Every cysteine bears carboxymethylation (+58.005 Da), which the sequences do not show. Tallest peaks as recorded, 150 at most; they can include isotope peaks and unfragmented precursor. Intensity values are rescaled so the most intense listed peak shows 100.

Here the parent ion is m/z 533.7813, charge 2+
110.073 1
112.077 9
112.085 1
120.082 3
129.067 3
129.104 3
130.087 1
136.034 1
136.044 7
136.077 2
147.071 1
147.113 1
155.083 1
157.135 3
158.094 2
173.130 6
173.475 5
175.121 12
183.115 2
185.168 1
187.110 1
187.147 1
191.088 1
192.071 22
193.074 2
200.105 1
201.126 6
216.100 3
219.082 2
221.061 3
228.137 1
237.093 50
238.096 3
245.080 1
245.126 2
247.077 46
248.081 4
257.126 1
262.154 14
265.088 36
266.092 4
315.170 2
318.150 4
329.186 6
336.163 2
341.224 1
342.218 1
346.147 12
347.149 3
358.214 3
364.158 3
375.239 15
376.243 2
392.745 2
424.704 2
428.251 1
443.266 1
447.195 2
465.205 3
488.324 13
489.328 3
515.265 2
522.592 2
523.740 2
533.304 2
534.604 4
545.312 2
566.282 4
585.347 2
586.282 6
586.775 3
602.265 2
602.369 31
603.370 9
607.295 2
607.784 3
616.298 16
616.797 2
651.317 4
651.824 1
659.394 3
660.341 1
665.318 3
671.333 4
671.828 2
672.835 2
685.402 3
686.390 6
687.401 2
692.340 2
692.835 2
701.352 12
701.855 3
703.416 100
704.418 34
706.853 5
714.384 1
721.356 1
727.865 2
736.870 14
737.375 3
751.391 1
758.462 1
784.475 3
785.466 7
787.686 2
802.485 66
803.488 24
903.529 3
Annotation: 175.121 -> y1 +R; 262.154 -> y2 +S; 375.239 -> y3 +L; 488.324 -> y4 +L; 602.369 -> y5 +N; 703.416 -> y6 +T; 802.485 -> y7 +V; 903.529 -> y8 +T; 265.088 -> b2 +M(diox)T; 364.158 -> b3 +V; 465.205 -> b4 +T; 692.340 -> b6 +NL; 158.094 -> y1-17; 245.126 -> y2-17; 358.214 -> y3-17; 585.347 -> y5-17; 685.402 -> y6-18; 686.390 -> y6-17; 784.475 -> y7-18; 785.466 -> y7-17; 392.745 -> y7-18^2+; 443.266 -> y8-18^2+; 247.077 -> b2-18; 346.147 -> b3-18; 447.195 -> b4-18; 136.044 -> a1; 237.093 -> a2; 336.163 -> a3; 173.130 -> internal-TV-28; 183.115 -> internal-TV-18; 201.126 -> internal-TV; 216.100 -> internal-TN; 228.137 -> internal-NL; 315.170 -> internal-VTN; 329.186 -> internal-TNL; 341.224 -> internal-NLL; 238.096 -> a2 iso1; 248.081 -> b2-18 iso1; 266.092 -> b2 iso1; 347.149 -> b3-18 iso1; 376.243 -> y3 iso1; 489.328 -> y4 iso1; 603.370 -> y5 iso1; 704.418 -> y6 iso1; 803.488 -> y7 iso1
Proposed peptides:
1. M(diox)TVTNLLSR (90%)
Mods: dioxidation on M1
Elemental formula: C43H79N13O16S
Theoretical neutral mass: 1065.5488 Da
Share of listed intensity explained: 73%
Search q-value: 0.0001
Residues the ladder does not order: none

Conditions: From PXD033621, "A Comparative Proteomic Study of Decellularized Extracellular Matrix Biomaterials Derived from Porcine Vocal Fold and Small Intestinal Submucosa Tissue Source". Organism of origin: Sus scrofa. Sample details: material: small intestinal submucosa; treatment: decellularized (commercial). The digest was prepared with trypsin. The instrument in this experiment was Orbitrap Fusion.